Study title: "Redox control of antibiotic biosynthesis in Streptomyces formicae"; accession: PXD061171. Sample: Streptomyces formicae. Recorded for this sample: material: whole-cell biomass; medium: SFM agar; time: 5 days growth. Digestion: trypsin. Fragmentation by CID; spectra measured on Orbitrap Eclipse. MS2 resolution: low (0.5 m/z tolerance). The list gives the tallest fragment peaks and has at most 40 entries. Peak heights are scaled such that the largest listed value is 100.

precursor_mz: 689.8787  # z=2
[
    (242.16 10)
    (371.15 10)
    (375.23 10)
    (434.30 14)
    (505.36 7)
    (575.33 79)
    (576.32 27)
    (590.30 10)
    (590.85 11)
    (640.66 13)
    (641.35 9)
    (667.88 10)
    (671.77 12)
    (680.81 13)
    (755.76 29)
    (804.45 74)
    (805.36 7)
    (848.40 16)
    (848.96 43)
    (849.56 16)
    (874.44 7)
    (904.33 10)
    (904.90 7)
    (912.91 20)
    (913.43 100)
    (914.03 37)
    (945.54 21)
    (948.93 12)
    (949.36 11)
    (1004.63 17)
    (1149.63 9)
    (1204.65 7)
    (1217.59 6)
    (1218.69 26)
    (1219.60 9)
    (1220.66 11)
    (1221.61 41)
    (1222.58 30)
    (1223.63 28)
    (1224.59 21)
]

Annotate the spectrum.
y3 at 375.23 | y5 at 575.33 | y8 at 874.44 | y9 at 945.54 | b1 at 434.30 | b2 at 505.36 | b3 at 576.32 | b5 at 804.45 | b7 at 1004.63 | b9 at 1204.65 | prec-H2O^2 at 680.81 | b5 iso1 at 805.36

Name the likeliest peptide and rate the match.
[+304.2071]-EAAIDAETVR (very strong, 99%)

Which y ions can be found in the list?
y3, y5, y8 and y9.

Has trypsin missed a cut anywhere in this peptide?
No, none.

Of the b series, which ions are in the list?
b1, b2, b3, b5, b7 and b9.